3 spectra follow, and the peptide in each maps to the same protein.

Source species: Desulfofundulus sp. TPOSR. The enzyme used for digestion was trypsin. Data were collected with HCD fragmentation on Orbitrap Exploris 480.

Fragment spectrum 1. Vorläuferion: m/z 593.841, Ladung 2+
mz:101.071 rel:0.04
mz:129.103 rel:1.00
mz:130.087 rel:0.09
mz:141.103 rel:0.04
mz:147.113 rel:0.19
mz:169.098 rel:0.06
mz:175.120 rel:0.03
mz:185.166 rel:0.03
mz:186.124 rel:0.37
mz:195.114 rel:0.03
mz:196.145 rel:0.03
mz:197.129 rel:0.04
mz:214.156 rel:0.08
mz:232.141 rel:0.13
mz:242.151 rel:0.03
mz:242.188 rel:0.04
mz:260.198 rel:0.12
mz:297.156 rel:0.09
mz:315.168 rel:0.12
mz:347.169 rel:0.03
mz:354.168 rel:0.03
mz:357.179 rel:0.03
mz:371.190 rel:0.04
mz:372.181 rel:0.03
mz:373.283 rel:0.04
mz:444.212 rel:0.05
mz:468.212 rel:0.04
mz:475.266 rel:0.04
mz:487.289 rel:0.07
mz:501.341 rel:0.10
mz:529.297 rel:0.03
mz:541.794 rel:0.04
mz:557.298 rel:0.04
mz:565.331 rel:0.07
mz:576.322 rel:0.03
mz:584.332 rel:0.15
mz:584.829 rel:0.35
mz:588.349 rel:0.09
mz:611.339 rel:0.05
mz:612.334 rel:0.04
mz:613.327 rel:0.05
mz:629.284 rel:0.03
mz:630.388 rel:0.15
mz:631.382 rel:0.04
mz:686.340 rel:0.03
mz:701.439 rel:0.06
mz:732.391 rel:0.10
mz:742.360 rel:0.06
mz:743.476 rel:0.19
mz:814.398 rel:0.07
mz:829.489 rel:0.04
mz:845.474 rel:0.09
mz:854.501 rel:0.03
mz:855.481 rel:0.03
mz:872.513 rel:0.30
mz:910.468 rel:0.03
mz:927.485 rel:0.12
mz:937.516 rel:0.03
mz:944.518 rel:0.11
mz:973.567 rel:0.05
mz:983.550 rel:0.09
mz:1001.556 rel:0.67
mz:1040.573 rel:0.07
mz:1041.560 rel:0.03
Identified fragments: 147.11 (y1+ +K), 260.20 (y2+ +L), 373.28 (y3+ +L), 501.34 (y4+ +Q), 630.39 (y5+ +E), 743.48 (y6+ +L), 872.51 (y7+ +E), 1001.56 (y8+ +E), 565.33 (y9++ +K), 186.12 (b2+ +GK), 315.17 (b3+ +E), 444.21 (b4+ +E), 557.30 (b5+ +L), 686.34 (b6+ +E), 814.40 (b7+ +Q), 927.49 (b8+ +L), 1040.57 (b9+ +L), 129.10 (y1-H2O+), 130.09 (y1-NH3+), 242.19 (y2-H2O+), 854.50 (y7-H2O+), 855.48 (y7-NH3+), 983.55 (y8-H2O+), 169.10 (b2-NH3+), 297.16 (b3-H2O+), 529.30 (a5+), 214.16 (internal-QL-CO), 242.15 (internal-QL), 354.17 (internal-EEL-H2O), 372.18 (internal-EEL), 101.07 (immonium Q)
ID: GKEELEQLLK
Assignment confidence: very high

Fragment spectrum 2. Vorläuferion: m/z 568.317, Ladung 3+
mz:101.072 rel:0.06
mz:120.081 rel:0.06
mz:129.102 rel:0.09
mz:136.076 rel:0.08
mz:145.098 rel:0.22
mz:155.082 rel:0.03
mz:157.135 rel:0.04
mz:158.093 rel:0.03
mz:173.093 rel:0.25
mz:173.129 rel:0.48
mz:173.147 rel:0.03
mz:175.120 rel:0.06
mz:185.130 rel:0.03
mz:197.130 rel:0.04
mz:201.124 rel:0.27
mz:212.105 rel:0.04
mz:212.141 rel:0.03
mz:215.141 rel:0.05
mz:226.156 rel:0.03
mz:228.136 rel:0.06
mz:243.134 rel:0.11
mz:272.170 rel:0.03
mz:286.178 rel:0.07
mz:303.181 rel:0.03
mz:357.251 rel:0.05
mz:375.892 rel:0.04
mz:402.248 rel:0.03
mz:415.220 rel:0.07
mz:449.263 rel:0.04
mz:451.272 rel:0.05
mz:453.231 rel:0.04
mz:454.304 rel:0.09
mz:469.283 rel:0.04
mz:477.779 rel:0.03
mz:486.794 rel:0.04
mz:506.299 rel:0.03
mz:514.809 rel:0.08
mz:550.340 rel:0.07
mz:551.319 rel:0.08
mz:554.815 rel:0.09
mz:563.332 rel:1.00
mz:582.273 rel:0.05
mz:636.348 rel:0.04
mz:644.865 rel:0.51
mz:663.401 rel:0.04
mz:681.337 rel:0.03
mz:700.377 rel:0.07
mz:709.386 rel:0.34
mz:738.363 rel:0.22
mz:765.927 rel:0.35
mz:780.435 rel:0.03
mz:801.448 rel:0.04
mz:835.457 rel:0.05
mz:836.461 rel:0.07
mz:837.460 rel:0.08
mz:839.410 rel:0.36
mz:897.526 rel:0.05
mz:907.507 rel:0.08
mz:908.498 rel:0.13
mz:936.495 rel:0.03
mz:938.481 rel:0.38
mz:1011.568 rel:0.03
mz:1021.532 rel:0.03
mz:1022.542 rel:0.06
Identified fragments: 175.12 (y1+ +R), 272.17 (y2+ +P), 402.25 (y6++), 514.81 (y9++ +GPA), 563.33 (y10++ +P), 644.87 (y11++ +Y), 709.39 (y12++ +E), 765.93 (y13++ +L), 801.45 (y14++ +A), 173.09 (b2+ +TA), 286.18 (b3+ +L), 415.22 (b4+ +E), 158.09 (y1-NH3+), 477.78 (y8-NH3++), 1011.57 (y9-NH3+), 554.82 (y10-NH3++), 636.35 (y11-NH3++), 700.38 (y12-H2O++), 155.08 (b2-H2O+), 145.10 (a2+), 157.14 (internal-AL-CO), 185.13 (internal-AL), 215.14 (internal-LE-CO), 243.13 (internal-LE), 136.08 (immonium Y)
ID: TALEYPGPAVLRYPR
Assignment confidence: very high

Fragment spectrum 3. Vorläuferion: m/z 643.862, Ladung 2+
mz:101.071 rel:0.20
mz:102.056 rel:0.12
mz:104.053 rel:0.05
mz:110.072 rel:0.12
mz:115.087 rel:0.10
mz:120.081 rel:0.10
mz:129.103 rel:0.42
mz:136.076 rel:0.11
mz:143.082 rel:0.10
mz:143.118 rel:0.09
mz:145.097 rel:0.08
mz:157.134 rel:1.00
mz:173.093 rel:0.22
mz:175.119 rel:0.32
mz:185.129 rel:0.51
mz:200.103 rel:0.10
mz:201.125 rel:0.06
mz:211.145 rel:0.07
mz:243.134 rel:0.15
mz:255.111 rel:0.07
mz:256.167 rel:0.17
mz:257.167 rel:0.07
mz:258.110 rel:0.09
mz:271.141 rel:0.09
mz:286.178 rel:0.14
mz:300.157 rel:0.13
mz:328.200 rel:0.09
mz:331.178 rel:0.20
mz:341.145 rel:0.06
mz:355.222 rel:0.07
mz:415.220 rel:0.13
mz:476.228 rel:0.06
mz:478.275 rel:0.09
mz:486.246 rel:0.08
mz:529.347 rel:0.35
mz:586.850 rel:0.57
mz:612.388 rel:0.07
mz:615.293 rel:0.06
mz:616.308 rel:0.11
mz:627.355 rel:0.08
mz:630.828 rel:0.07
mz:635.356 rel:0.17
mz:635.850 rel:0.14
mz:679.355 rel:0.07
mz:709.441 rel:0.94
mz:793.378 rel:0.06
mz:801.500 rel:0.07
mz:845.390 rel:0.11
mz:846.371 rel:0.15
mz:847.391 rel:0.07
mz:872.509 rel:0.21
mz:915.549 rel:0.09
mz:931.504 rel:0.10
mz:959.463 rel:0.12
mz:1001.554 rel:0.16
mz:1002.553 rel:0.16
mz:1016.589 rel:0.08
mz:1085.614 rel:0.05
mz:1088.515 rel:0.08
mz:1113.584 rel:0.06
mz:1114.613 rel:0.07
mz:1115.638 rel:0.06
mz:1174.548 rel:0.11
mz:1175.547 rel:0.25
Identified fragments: 175.12 (y1+ +R), 612.39 (y6+), 709.44 (y7+ +P), 355.22 (y7++), 872.51 (y8+ +Y), 1001.55 (y9+ +E), 1114.61 (y10+ +L), 173.09 (b2+ +TA), 286.18 (b3+ +L), 415.22 (b4+ +E), 145.10 (a2+), 635.36 (precursor-NH3++), 102.06 (immonium E), 136.08 (immonium Y), 1002.55 (y9+ 13C)
ID: TALEYPGPAVLR
Assignment confidence: very high

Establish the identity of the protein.
1-deoxy-D-xylulose-5-phosphate synthase (dxs, A0A1M6I6A2, Desulfofundulus thermosubterraneus).

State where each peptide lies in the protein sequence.
GKEELEQLLK (202-211), TALEYPGPAVLR (461-472), TALEYPGPAVLRYPR (461-475).

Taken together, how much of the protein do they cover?
25 of 639 amino acid residues (4%).